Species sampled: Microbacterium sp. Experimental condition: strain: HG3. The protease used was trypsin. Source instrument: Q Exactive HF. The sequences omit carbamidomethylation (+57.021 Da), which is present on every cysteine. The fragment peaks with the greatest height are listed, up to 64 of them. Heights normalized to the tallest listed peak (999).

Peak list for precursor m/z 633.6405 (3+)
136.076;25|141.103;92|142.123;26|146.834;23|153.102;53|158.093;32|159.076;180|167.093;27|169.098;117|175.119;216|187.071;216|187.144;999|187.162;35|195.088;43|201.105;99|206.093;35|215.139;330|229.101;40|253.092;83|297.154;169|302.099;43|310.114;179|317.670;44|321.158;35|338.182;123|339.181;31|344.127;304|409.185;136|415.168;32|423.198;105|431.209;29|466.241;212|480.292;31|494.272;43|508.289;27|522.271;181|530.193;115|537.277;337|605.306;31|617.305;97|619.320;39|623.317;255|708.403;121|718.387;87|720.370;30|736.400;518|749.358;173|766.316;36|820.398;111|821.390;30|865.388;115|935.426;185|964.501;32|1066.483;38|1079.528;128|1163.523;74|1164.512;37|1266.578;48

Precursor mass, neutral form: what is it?
Mass (neutral) 1897.900 Da, computed as (m/z − 1.00728) × 3.

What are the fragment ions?
y1 +R: 175.119
y2 +Y: 338.182
y3 +Q: 466.241
y4 +A: 537.277
y5 2+ +P: 317.670
y6 +D: 749.358
y7 +A: 820.398
y8 +D: 935.426
y10 +PM: 1163.523
b2 +TL: 215.139
b5 +VGH: 508.289
b6 +D: 623.317
b7 +L: 736.400
b9 +PM: 964.501
b10 +D: 1079.528
y1-NH3: 158.093
y2-NH3: 321.158
y5-NH3: 617.305
b6-H2O: 605.306
b7-H2O: 718.387
a2: 187.144
a5: 480.292
a7: 708.403
internal PA-CO: 141.103
internal DA-CO: 159.076
internal GH-CO: 167.093
internal PA: 169.098
internal DA: 187.071
internal GH: 195.088
internal PM-CO: 201.105
internal PM: 229.101
internal HD: 253.092
internal PAQ: 297.154
internal DAD: 302.099
internal GHD: 310.114
internal PMD: 344.127
internal VGHD: 409.185
internal PMDA: 415.168
internal GHDL: 423.198
internal PMDAD: 530.193
Imm-Y: 136.076

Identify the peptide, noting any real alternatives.
TLVGHDLPMDADPAQYR (confidence 0.99)

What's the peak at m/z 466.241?
Ion: y3. m/z: 466.241. Corresponds to the last 3 residues (QYR), charge 1+.